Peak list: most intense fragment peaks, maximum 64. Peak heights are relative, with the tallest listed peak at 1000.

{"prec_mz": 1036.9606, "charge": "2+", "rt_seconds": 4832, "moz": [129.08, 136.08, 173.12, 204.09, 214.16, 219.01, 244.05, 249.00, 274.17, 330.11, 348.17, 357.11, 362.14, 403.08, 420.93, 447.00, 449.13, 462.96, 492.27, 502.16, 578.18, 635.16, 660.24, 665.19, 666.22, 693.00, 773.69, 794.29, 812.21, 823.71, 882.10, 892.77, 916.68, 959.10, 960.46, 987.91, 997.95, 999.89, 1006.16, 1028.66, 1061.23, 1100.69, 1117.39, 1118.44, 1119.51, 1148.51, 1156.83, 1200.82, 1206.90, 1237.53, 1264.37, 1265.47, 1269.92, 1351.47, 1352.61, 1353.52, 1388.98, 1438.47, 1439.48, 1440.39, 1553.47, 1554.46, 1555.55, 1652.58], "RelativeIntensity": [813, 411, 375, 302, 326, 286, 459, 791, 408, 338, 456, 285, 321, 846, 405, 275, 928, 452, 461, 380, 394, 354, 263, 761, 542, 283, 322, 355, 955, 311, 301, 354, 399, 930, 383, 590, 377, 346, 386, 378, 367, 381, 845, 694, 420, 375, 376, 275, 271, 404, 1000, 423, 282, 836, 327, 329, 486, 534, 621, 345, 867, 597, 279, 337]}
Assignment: TATM[Oxidation]VDSSFGTFFSETGSGK
Confidence in the match: 99%
Next best: none found
Modifications: oxidation on M4
Chemical formula: C89H133N21O34S
Mass error: +1.1 ppm
Bond coverage: 12 of 19
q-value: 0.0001
Protein match: Tubulin alpha chain (tubal3.S, Q6NRV3)
Order not fixed by the main ion series: T1-M4, G10-F12, G17-S18, G19-K20
Ions assigned: 204.09: y2 | 348.17: y4 | 403.08: b4-H2O | 420.93: b4 | 449.13: y5 | 502.16: b5-H2O | 578.18: y6 | 635.16: b6 | 665.19: y7 | 812.21: y8 | 1117.39: y11 | 1118.44: y11 isotope | 1264.37: y12 | 1265.47: y12 isotope | 1351.47: y13 | 1352.61: y13 isotope | 1438.47: y14 | 1553.47: y15 | 1554.46: y15 isotope | 1652.58: y16

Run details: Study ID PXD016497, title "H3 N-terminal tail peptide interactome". The sample analysed here came from Xenopus laevis. Recorded for this sample: material: egg extract; extract: biotinylated H3.3 N-terminal tail peptide pull-down, streptavidin beads. Proteolysis was carried out with trypsin. Data were collected with HCD fragmentation on Orbitrap Fusion. MS2 resolution: low (0.5 m/z tolerance).